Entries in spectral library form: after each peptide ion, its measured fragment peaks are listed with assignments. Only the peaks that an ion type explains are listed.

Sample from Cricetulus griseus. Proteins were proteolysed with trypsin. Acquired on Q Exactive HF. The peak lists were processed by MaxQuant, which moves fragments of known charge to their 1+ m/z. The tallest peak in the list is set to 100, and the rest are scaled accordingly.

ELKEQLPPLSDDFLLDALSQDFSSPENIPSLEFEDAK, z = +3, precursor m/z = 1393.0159
218.1496 6 y2
227.1012 3 PE internal
331.1233 2 SQD internal
333.1747 3 y3
341.1433 5 PEN internal
371.1895 3 EQL internal
395.2274 2 PPLS internal
427.2183 2 PSLE internal
444.2062 2 y4-18
454.2272 2 PENI internal
462.2180 4 y4
482.2603 4 b4-18
499.2848 8 LKEQ internal
510.2522 4 PPLSD internal
609.2883 14 y5
625.2804 7 PPLSDD internal
703.3332 2 PSLEFE internal
713.4216 2 a6
723.4028 8 b6-18
724.3956 6 b6-17
738.3306 12 y6
741.4152 13 b6
838.4675 2 b7
851.4158 3 y7
938.4419 6 y8
1017.4814 7 y9-18
1035.4967 100 y9
1048.6121 2 b9
1148.5732 8 y10
1184.5701 3 b21^2
1262.6149 6 y11
1471.6996 2 y13-17
1488.7161 30 y13
1575.7743 6 y14
1625.8309 2 b14
1662.7661 9 y15
1809.8314 2 y16
1924.9047 2 y17
1925.8865 5 y17 iso1
2139.9482 2 y19
2140.9844 3 y19 iso1
Conf.: 99%